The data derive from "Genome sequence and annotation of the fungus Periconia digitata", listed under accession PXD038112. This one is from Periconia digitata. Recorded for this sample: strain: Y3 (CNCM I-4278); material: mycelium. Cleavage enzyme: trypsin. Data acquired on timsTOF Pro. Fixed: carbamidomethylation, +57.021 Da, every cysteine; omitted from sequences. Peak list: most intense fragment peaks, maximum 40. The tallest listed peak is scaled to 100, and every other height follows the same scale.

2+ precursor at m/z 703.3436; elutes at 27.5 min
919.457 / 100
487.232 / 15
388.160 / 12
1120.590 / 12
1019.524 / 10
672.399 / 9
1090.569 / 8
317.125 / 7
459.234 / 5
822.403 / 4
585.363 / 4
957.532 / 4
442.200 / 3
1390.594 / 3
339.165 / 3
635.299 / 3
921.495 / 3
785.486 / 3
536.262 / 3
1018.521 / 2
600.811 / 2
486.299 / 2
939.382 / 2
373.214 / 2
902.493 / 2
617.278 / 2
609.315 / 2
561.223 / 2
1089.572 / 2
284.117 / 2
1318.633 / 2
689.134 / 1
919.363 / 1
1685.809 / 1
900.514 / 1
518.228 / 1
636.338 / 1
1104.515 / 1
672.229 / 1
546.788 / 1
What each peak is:
317.125: b3
388.160: b4
459.234: a5
487.232: b5
600.811: y12-NH3^2
609.315: y12^2
636.338: y6
822.403: y8
919.457: y9
1018.521: y10
1089.572: y11
Best hit: GMQAVPADVAFGSR
Certainty: highly likely
Close rivals: -
Modifications: none
Elemental formula: C60H96N18O19S
Precursor error: -6.6 ppm
Intensity explained: 62%
Protein match: Dolichyl-phosphate-mannose--protein mannosyltransferase (PDIGIT_LOCUS9087, A0A9W4UKP0)
Position in protein: 338-351
Protein's organism: Periconia digitata
Order not fixed by the main ion series: G1-M2, A7-D8, V9-R14